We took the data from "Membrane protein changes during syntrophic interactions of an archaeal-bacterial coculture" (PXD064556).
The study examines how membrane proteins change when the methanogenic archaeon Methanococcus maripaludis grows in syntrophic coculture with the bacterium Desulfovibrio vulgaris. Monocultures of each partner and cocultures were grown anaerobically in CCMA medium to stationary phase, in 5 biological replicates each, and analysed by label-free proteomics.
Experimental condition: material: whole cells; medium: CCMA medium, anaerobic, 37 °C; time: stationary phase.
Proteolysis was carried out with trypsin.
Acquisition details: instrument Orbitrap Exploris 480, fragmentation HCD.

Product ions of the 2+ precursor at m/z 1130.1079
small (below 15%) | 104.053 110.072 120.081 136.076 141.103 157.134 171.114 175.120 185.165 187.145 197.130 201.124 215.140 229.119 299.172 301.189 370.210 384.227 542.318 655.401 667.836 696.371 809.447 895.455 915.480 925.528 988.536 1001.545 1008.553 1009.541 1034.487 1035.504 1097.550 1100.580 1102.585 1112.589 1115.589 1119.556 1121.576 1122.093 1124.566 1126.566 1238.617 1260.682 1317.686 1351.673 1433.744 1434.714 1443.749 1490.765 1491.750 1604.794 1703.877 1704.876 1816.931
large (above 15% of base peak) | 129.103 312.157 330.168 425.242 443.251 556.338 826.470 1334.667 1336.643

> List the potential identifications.
1) DLTIIVNGVPGGDLGMFMKGPK (99%)

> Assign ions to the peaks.
1334.667 [y13], 425.242 [b4-H2O], 443.251 [b4], 129.103 [y1-H2O], 330.168 [b3], 312.157 [b3-H2O], 556.338 [b5], 826.470 [b8], 1121.576 [parent-NH3++], 1008.553 [y9], 1604.794 [y16], 120.081 [imm F], 1490.765 [y15], 1704.876 [y17 M+1], 1433.744 [y14], 171.114 [internal-LG], 215.140 [internal-LT], 655.401 [b6], 201.124 [a2], 301.189 [y3], 1703.877 [y17], 895.455 [y8], 809.447 [b8-NH3], 667.836 [y13++], 104.053 [imm M], 229.119 [b2], 197.130 [internal-VP], 384.227 [internal-IVNG], 370.210 [internal-VNGV], 187.145 [internal-LT-CO], 1816.931 [y18], 925.528 [b9]

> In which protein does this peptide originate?
Glutamate synthase large subunit archaeal subunit 3 (MMP0082, Q6M136, Methanococcus maripaludis), residues 59 to 80.